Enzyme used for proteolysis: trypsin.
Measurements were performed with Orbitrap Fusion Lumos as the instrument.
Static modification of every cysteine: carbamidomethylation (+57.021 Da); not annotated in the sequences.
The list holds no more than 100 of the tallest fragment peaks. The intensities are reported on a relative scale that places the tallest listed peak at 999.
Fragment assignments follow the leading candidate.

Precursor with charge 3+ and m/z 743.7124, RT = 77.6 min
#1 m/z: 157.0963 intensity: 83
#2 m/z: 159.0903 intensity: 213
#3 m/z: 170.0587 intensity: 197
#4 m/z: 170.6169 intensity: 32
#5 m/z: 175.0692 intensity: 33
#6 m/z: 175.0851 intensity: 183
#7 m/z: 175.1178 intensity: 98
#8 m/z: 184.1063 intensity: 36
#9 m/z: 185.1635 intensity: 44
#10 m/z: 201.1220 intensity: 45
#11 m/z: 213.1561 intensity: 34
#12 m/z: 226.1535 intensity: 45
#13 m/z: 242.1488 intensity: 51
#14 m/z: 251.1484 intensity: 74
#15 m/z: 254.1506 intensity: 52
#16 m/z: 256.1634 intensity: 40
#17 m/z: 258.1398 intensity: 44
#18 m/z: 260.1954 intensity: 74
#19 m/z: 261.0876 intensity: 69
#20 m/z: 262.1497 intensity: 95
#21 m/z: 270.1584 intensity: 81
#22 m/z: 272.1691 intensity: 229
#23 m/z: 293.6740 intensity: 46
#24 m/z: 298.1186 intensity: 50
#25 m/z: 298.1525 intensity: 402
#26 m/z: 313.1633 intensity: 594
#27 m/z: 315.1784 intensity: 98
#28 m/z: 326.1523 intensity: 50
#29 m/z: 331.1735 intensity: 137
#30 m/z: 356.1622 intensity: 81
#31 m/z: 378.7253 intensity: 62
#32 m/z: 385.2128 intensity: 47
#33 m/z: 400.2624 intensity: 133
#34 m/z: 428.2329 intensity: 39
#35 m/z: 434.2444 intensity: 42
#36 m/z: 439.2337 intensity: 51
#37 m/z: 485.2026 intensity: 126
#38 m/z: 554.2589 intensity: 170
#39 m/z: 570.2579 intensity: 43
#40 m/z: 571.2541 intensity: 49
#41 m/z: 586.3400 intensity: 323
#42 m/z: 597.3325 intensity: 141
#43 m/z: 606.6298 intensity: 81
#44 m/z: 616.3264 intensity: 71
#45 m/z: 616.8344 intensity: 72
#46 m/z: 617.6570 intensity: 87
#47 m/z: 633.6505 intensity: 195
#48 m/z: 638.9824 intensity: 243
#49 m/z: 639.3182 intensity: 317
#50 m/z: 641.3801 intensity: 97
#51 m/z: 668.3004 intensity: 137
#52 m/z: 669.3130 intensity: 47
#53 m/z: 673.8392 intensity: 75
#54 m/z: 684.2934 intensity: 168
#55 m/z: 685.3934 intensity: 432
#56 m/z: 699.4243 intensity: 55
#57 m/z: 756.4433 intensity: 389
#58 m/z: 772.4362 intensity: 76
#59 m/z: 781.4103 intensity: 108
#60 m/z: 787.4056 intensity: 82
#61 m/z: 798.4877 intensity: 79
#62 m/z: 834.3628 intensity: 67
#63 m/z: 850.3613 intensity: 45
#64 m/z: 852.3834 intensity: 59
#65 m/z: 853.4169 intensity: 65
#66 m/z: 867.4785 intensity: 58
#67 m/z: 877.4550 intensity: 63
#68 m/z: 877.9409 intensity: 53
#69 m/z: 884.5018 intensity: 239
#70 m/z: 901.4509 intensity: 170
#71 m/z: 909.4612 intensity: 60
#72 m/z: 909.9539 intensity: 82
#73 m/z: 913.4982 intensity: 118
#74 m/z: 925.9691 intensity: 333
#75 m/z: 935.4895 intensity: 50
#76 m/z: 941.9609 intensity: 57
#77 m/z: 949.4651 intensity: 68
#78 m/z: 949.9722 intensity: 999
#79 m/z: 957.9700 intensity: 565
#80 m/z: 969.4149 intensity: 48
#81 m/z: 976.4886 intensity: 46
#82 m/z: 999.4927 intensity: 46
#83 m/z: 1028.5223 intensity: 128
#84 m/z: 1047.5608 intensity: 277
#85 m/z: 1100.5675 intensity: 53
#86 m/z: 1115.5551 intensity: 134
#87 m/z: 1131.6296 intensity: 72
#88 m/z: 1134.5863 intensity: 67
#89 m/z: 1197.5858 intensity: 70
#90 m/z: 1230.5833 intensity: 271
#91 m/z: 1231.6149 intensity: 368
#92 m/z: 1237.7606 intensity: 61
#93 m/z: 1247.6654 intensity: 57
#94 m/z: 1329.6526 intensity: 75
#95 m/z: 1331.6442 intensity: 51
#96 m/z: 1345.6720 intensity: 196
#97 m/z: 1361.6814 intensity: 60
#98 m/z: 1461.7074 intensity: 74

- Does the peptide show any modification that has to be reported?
  Yes; oxidation on M5.

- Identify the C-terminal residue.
  It is arginine (R).

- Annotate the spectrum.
  y1: 175.1178
y2: 272.1691
y3: 400.2624
y4: 586.3400
y4 2+: 293.6740
y5: 699.4243
y6: 756.4433
y6 2+: 378.7253
y7: 884.5018
y8: 1047.5608
y9: 1134.5863
y10 2+: 616.3264
y13 2+: 787.4056
y15 3+: 606.6298
y16 2+: 957.9700
y16 3+: 638.9824
b2: 315.1784
y7-NH3: 867.4785
y7-NH3 2+: 434.2444
y16-CH4SO 2+: 925.9691
y16-NH3 2+: 949.4651
b2-NH3: 298.1525
internal PPM(+15.99)ID: 570.2579
internal PPM(+15.99)IDN: 684.2934
imm(W): 159.0903
y16 3+ M+1: 639.3182

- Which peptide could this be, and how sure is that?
  WKPPM(+15.99)IDNPSYQGIWKPR
Est. probability: 98%